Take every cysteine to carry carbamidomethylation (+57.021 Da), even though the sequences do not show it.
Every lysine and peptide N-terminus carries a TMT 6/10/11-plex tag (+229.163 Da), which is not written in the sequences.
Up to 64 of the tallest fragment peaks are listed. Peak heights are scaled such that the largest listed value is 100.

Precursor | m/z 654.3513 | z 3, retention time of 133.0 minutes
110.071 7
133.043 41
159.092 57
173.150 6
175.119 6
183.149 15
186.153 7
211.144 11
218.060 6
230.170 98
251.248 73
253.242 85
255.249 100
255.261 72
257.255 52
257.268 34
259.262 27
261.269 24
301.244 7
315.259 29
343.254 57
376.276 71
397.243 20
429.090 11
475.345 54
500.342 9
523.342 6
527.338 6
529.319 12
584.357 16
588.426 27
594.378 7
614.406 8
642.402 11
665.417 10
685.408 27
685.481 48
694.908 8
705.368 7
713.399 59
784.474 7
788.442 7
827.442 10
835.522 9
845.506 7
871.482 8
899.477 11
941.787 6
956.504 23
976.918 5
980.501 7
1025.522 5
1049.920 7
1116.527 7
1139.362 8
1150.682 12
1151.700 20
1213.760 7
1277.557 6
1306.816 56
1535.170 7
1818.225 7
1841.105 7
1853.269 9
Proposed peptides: {"LPSGEWGCCPLVK": "secure"}
Modified residues: only the fixed ones | Chemical formula: C82[13C]8H143N19[15N]2O23S2 | Theoretical neutral mass: 1960.0316 Da | Precursor mass error: +0.2 ppm | Intensity explained: 43% | Cleavages seen: 11 of 12 | Precursor neutral mass: 1960.032 Da | Order not shown by the fragments: P2-S3
Ion assignments:
m/z 230.170: intact tag
m/z 376.276: y1+
m/z 713.399: b5+
m/z 159.092: imm W
m/z 343.254: b1+
m/z 475.345: y2+
m/z 685.481: y4+
m/z 133.043: imm C(cam)
m/z 315.259: a1+
m/z 588.426: y3+
m/z 685.408: a5+
m/z 956.504: b7+
m/z 584.357: b4+
m/z 899.477: b6+
m/z 871.482: a6+
m/z 1116.527: b8+
m/z 845.506: y5+
m/z 527.338: b3+

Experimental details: The sample was obtained from Cyprinodon variegatus. The sample: run type: fraction series; material: liver; sex: male; TMT mix: 5 ethinyl estradiol 100 ng/L pools and 5 solvent control (DMSO) pools; time: 7 days exposure. Proteins were digested with trypsin. Spectra were acquired on LTQ Orbitrap Elite.